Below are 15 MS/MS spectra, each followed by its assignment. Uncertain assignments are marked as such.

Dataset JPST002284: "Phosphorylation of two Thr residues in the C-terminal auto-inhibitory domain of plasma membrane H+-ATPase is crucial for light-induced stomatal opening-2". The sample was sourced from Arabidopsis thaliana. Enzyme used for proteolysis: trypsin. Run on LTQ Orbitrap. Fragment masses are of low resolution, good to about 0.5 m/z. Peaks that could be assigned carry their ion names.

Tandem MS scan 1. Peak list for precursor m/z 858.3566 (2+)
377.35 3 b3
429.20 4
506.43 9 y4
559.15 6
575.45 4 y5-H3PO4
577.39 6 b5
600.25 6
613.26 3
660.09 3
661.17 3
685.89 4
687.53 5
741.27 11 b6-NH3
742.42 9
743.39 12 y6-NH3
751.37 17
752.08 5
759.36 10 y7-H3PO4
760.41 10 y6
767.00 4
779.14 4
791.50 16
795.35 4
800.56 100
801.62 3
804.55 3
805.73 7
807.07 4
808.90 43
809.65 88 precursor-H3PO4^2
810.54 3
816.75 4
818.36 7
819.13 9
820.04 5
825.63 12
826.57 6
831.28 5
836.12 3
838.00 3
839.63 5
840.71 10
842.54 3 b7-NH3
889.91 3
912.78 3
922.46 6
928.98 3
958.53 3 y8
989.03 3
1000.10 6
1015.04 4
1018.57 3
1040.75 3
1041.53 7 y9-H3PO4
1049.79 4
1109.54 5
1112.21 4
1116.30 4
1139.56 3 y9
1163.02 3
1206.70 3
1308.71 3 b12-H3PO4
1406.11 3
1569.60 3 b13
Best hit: [Gln->pyro-Glu]-QHQSLT[Phospho]TPSS[Phospho]PVYK
Probability correct: 0.45
Also possible: [Gln->pyro-Glu]-QHQSLTT[Phospho]PSS[Phospho]PVYK (0.35); [Gln->pyro-Glu]-QHQS[Phospho]LTTPSS[Phospho]PVYK (0.05); [Gln->pyro-Glu]-QHQSLT[Phospho]TPS[Phospho]SPVYK (0.05)
Measured neutral mass: 1714.699 Da

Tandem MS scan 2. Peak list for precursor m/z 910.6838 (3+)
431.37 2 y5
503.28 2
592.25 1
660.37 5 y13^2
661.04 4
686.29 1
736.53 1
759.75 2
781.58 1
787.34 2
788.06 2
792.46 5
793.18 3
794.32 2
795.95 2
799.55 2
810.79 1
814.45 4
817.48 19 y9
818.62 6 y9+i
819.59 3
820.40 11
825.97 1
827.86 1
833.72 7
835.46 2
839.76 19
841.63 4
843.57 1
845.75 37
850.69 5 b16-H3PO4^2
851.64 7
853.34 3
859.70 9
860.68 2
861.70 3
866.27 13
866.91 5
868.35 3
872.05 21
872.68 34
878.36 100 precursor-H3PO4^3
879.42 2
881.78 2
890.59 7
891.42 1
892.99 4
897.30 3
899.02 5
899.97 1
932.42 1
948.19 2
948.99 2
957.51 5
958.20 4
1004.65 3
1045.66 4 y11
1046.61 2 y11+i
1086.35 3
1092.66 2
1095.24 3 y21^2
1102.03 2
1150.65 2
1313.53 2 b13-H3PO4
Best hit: S[Phospho]STADTGGRES[Phospho]SDHHLDPSSDAAGGR
Probability correct: 0.20
Also possible: S[Phospho]STADTGGRESS[Phospho]DHHLDPSSDAAGGR (0.15); SS[Phospho]TADTGGRES[Phospho]SDHHLDPSSDAAGGR (0.15); SS[Phospho]TADTGGRESS[Phospho]DHHLDPSSDAAGGR (0.10)
Measured neutral mass: 2729.030 Da

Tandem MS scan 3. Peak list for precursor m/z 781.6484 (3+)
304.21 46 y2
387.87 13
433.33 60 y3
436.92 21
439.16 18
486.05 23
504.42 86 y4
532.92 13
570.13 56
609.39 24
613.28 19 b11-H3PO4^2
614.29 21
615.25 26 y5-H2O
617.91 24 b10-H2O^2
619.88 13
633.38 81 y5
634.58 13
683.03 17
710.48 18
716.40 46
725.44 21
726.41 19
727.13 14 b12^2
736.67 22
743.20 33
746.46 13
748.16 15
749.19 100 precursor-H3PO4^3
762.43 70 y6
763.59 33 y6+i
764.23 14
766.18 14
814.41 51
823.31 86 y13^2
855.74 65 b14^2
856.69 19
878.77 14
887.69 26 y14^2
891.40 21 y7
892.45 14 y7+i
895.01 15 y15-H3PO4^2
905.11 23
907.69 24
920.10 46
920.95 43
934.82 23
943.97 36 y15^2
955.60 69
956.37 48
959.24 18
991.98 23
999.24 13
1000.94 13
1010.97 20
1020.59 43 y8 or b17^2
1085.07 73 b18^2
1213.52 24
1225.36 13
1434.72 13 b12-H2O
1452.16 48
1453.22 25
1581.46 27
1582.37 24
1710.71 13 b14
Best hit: [Acetyl]-SLTLLQGYS[Phospho]S[Phospho]AEEEEAEER
Probability correct: 0.40
Also possible: [Acetyl]-SLTLLQGY[Phospho]S[Phospho]SAEEEEAEER (0.25); [Acetyl]-SLTLLQGY[Phospho]SS[Phospho]AEEEEAEER (0.20); [Acetyl]-S[Phospho]LTLLQGYS[Phospho]SAEEEEAEER (0.05)
Measured neutral mass: 2341.923 Da

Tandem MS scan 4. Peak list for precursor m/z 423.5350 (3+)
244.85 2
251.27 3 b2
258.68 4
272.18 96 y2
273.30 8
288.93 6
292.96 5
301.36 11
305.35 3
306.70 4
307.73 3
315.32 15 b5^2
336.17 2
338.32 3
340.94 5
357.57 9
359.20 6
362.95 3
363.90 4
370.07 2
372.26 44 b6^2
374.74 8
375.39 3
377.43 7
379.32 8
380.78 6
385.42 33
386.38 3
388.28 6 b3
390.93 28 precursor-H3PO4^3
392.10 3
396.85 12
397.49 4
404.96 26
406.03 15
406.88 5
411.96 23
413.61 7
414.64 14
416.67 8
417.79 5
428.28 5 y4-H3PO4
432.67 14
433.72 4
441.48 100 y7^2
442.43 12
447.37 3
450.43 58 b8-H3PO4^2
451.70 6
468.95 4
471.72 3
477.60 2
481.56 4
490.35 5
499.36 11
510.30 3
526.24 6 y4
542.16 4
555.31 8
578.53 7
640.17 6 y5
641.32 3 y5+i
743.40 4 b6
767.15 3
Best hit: LHHQLNSS[Phospho]PR
Probability correct: 0.80
Also possible: LHHQLNS[Phospho]SPR (0.20)
Measured neutral mass: 1267.583 Da

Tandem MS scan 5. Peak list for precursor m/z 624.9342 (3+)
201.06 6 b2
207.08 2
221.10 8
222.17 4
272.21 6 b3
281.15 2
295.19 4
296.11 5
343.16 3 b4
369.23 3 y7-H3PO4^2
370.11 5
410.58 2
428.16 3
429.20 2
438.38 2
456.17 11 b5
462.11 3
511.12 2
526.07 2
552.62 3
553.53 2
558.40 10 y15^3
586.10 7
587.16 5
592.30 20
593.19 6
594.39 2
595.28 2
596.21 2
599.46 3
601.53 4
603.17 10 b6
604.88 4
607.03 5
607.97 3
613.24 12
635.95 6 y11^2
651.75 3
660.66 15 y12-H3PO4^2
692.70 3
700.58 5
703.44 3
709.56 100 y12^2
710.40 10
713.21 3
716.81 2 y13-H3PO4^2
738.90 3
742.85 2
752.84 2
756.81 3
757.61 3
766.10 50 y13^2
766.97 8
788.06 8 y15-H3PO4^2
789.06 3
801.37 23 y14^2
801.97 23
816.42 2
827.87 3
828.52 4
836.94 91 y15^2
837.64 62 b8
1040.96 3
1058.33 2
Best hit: AEAALFSFNSSDHS[Phospho]PGR
Probability correct: 0.85
Also possible: AEAALFSFNSS[Phospho]DHSPGR (0.10)
Measured neutral mass: 1871.781 Da

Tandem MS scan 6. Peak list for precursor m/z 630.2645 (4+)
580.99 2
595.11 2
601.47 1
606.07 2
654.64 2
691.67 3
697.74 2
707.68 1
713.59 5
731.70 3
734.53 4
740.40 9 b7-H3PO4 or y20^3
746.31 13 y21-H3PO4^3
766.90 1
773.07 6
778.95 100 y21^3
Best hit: AIDEES[Phospho]LHTSSGDNEKPAVSS[Phospho]GK
Probability correct: 0.05
Also possible: AIDEES[Phospho]LHTSSGDNEKPAVS[Phospho]SGK (0.05); AIDEESLHTS[Phospho]SGDNEKPAVSS[Phospho]GK (0.05); AIDEESLHTS[Phospho]SGDNEKPAVS[Phospho]SGK (0.05)
Measured neutral mass: 2517.029 Da

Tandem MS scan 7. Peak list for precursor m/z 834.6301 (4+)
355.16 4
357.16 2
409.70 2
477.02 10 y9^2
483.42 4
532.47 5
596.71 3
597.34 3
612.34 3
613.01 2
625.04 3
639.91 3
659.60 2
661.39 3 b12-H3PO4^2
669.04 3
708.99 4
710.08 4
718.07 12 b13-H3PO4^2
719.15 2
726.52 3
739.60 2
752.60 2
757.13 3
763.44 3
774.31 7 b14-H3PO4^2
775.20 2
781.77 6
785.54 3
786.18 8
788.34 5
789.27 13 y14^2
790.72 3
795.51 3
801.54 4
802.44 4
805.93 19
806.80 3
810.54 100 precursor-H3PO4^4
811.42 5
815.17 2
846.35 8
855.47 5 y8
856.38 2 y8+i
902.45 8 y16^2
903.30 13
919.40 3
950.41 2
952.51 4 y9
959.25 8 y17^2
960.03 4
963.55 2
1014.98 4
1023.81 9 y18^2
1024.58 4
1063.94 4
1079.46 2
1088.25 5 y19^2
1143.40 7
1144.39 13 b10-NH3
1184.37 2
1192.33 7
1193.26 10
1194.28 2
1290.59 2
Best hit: DAS[Phospho]RAS[Phospho]LGNEEELINPFHDQPPVDTAKPK
Probability correct: 0.99
Measured neutral mass: 3334.491 Da

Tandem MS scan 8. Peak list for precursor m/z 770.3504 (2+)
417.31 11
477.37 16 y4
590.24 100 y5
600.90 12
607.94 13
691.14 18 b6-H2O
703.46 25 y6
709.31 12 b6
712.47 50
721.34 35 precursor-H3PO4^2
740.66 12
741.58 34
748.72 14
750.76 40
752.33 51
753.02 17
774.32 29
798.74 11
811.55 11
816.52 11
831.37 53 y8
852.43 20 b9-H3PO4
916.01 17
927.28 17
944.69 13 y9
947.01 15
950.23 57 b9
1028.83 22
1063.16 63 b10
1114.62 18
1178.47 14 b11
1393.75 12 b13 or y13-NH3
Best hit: [Acetyl]-SSS[Phospho]PDIAGILDNTK
Probability correct: 0.70
Also possible: [Acetyl]-SS[Phospho]SPDIAGILDNTK (0.20); [Acetyl]-S[Phospho]SSPDIAGILDNTK (0.05)
Measured neutral mass: 1538.686 Da

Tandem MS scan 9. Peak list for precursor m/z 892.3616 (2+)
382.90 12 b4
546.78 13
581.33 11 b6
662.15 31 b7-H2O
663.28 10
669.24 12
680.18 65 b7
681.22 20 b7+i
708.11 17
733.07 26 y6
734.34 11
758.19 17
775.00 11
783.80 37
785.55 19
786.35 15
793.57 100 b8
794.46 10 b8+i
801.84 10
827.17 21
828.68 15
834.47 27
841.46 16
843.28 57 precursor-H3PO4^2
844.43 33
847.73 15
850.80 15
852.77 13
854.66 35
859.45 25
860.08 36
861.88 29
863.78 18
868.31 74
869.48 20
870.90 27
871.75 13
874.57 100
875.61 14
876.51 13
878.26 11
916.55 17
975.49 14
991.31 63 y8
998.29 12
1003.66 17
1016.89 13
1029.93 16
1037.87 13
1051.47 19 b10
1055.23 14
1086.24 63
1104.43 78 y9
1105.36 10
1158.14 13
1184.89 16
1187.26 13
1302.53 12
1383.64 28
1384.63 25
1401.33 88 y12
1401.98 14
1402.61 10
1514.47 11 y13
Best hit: [Gln->pyro-Glu]-QGTLPTVIEEDDS[Phospho]SET
Probability correct: 0.45
Also possible: [Gln->pyro-Glu]-QGTLPTVIEEDDSS[Phospho]ET (0.40)
Measured neutral mass: 1782.709 Da

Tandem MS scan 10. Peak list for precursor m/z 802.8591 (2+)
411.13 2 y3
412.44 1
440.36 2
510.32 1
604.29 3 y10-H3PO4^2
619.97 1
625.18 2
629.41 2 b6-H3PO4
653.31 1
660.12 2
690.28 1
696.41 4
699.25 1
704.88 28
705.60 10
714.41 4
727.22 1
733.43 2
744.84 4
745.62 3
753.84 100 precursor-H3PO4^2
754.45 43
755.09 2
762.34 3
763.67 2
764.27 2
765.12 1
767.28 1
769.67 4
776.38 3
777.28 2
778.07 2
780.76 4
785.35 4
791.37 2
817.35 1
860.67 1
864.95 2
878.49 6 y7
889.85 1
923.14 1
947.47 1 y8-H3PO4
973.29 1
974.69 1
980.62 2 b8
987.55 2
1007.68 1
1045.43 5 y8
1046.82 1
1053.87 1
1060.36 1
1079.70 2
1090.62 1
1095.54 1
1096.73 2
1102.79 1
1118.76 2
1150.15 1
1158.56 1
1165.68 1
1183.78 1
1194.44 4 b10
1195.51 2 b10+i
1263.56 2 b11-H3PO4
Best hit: GIEFLS[Phospho]PRDVS[Phospho]PK
Probability correct: 0.99
Measured neutral mass: 1603.704 Da

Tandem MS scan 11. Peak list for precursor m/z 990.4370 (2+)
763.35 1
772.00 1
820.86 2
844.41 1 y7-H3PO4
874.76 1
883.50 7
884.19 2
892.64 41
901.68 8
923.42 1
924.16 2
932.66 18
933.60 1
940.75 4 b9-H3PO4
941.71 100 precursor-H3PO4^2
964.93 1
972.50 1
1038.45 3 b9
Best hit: LKDLS[Phospho]ASQDS[Phospho]TKEELR
Probability correct: 0.35
Also possible: LKDLSAS[Phospho]QDS[Phospho]TKEELR (0.25); LKDLS[Phospho]ASQDST[Phospho]KEELR (0.15); LKDLSAS[Phospho]QDST[Phospho]KEELR (0.10)
Measured neutral mass: 1978.859 Da

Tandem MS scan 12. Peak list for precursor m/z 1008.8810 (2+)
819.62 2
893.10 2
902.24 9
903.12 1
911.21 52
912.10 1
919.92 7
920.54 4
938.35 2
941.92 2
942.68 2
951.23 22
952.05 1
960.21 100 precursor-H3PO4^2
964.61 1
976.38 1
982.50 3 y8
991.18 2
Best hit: SYES[Phospho]DDEEPRKS[Phospho]TGTR
Probability correct: 0.15
Also possible: S[Phospho]YESDDEEPRKS[Phospho]TGTR (0.10); SYES[Phospho]DDEEPRKSTGT[Phospho]R (0.05); SYES[Phospho]DDEEPRKST[Phospho]GTR (0.05)
Measured neutral mass: 2015.747 Da

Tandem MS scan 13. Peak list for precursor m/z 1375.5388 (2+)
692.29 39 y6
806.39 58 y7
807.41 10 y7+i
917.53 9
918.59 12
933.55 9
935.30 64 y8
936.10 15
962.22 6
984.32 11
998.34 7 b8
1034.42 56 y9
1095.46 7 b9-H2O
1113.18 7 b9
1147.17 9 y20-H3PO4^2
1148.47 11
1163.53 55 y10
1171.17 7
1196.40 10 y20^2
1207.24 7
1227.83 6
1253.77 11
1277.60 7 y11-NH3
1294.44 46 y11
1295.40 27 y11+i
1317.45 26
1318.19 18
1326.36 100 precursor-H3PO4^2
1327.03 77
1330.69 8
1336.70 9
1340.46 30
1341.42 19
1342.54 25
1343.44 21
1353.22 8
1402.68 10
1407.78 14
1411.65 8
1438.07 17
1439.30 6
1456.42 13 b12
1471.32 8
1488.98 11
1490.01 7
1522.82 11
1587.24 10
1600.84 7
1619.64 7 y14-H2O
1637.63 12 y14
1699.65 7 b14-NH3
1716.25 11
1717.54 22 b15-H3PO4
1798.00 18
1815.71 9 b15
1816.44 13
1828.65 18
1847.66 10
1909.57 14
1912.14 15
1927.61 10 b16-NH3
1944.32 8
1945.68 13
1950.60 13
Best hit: ETENVES[Phospho]EDDDIMEVENPMMVSK
Probability correct: 0.85
Also possible: ET[Phospho]ENVESEDDDIMEVENPMMVSK (0.15)
Measured neutral mass: 2749.063 Da

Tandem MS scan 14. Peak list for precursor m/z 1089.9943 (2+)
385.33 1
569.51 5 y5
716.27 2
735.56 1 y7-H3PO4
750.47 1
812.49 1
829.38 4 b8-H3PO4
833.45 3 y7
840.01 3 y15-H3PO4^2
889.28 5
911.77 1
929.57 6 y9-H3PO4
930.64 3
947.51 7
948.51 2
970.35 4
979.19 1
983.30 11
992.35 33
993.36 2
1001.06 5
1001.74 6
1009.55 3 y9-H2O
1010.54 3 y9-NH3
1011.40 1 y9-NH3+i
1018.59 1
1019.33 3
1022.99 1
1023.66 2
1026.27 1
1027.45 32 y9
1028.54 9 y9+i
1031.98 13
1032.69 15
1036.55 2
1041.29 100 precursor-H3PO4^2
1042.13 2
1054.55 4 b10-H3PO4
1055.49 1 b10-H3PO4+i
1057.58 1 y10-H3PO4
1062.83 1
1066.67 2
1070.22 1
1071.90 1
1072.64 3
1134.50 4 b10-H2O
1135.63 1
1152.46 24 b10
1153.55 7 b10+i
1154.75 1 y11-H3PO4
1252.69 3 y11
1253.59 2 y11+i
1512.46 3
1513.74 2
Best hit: [Acetyl]-ASSDKQTS[Phospho]PKPPPS[Phospho]PSPLR
Probability correct: 0.70
Also possible: [Acetyl]-ASSDKQTS[Phospho]PKPPPSPS[Phospho]PLR (0.05); [Acetyl]-ASS[Phospho]DKQTSPKPPPS[Phospho]PSPLR (0.05)
Measured neutral mass: 2177.974 Da

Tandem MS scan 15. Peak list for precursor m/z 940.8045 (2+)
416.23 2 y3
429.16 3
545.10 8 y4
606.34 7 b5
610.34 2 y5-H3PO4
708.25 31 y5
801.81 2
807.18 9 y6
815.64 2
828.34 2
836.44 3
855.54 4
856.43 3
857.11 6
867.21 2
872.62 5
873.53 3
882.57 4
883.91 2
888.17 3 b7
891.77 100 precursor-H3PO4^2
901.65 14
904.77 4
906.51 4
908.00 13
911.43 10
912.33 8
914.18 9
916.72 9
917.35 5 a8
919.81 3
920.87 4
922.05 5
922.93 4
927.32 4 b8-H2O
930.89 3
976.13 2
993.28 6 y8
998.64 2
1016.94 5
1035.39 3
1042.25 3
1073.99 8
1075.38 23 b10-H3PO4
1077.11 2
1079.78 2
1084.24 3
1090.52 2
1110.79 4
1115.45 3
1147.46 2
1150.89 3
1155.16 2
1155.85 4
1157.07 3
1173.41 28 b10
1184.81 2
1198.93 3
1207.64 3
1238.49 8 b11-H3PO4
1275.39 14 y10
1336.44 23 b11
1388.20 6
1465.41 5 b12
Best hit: TFDELS[Phospho]DGEVYEDS[Phospho]D
Probability correct: 0.95
Measured neutral mass: 1879.594 Da